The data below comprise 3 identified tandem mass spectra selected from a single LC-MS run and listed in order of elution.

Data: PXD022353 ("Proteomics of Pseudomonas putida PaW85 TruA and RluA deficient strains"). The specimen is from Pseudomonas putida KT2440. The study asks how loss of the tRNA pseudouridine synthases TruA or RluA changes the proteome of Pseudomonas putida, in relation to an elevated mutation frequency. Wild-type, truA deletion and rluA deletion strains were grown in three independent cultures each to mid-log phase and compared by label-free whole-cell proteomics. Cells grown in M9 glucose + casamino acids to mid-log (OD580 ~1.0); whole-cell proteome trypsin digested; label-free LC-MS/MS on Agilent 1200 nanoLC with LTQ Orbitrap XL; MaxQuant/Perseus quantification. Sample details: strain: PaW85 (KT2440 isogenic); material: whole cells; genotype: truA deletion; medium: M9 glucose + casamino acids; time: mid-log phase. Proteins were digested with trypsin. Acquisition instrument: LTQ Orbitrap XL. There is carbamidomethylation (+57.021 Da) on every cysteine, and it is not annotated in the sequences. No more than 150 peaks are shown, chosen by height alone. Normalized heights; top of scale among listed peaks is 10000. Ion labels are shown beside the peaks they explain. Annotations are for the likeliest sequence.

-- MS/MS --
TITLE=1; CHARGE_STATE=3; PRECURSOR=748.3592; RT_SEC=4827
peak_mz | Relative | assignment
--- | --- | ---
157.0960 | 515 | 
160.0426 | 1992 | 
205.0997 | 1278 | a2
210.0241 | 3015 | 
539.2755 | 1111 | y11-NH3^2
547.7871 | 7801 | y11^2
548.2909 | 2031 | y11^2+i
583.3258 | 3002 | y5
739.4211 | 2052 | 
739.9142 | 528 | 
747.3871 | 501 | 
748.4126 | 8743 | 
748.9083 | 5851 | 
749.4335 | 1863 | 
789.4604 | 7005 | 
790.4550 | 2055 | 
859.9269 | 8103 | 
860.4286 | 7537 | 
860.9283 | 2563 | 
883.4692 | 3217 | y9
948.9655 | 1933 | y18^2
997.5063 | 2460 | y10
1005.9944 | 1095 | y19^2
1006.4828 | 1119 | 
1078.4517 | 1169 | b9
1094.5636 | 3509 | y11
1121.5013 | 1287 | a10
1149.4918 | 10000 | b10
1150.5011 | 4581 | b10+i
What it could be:
1. TMNPDREYAAPNGGSVTLHGR 0.90
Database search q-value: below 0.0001 | Protein's organism: Pseudomonas putida | Stretches of unproven order: T1-M2, P4-A9, G13-V16, T17-R21

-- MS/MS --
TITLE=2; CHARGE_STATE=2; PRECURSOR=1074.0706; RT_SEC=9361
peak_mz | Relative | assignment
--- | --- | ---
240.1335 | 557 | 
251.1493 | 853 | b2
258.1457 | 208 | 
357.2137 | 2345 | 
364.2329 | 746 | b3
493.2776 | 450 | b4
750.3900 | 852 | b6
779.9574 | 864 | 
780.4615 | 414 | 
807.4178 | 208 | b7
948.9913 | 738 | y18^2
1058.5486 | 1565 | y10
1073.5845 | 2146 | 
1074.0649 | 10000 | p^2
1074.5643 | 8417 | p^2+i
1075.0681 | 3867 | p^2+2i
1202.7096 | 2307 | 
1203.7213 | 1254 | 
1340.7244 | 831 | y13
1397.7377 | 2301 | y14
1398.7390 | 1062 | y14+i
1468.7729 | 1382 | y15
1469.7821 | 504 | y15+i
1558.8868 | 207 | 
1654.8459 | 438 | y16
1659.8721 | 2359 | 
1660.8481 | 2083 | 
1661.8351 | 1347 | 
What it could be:
1. LHIEWAGPGKPVMMTGPAVR 0.90
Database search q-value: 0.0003 | Protein's organism: Pseudomonas putida | Stretches of unproven order: L1-H2, P8-K10, P11-R20

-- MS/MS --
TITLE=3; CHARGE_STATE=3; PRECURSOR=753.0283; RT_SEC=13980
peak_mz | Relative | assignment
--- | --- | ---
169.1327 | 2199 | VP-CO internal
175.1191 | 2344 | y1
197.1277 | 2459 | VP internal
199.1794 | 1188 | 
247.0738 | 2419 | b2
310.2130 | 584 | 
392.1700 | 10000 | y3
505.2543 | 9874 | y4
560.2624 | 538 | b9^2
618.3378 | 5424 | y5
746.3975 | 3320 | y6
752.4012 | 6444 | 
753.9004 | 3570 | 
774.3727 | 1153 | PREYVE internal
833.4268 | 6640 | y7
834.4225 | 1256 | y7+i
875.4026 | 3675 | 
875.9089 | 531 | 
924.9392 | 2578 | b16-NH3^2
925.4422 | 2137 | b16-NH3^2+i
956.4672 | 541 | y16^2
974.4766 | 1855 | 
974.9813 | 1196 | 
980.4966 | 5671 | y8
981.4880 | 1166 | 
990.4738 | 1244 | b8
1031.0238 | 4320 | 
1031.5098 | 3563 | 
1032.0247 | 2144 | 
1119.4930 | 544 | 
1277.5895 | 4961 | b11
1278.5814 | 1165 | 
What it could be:
1. MDVPREYVESAFSQLLGCR 0.99
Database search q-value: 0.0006 | Protein's organism: Pseudomonas putida | Stretches of unproven order: M1-D2, P4-V8, S10-A11, G17-C18